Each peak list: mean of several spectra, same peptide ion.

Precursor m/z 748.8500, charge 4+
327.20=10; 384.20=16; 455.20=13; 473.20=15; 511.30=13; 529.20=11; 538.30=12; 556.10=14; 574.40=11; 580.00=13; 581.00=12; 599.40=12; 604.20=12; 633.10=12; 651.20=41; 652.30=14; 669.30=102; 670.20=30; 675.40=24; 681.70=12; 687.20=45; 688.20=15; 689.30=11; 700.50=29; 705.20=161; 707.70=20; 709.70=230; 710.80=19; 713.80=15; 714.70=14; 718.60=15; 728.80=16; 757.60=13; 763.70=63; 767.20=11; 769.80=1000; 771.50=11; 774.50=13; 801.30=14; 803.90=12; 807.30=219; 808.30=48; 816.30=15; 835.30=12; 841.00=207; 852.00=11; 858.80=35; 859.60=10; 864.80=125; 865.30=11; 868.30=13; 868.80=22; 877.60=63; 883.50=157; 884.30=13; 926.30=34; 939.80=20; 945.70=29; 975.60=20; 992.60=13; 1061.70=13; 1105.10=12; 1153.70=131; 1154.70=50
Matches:
1) ASWGATIPSGDVDEDNNGHGTHVAGTIASR (secure)
Modifications: none; Share of listed intensity explained: 63%; From protein: Sexual differentiation process putative subtilase-type proteinase isp6 (isp6, P40903); Residues: 235-264; Order taken from the database: A1-S2, P8-D11, E14-V23, A24-R30
Peak labels: 669.30 is b_7-H2O, 670.20 is b_7-H2O isotope, 675.40 is y_7, 687.20 is b_7, 688.20 is b_7 isotope, 769.80 is y_23(3+), 807.30 is y_24(3+), 841.00 is y_25(3+), 864.80 is y_26(3+), 868.80 is y_17(2+), 883.50 is y_27(3+), 926.30 is y_18(2+), 945.70 is y_28(3+), 975.60 is y_19(2+), 1153.70 is y_23(2+)

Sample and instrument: Source organism: Schizosaccharomyces pombe. Fragmentation | CID. Low-resolution MS/MS; allow 0.5 m/z on fragment masses.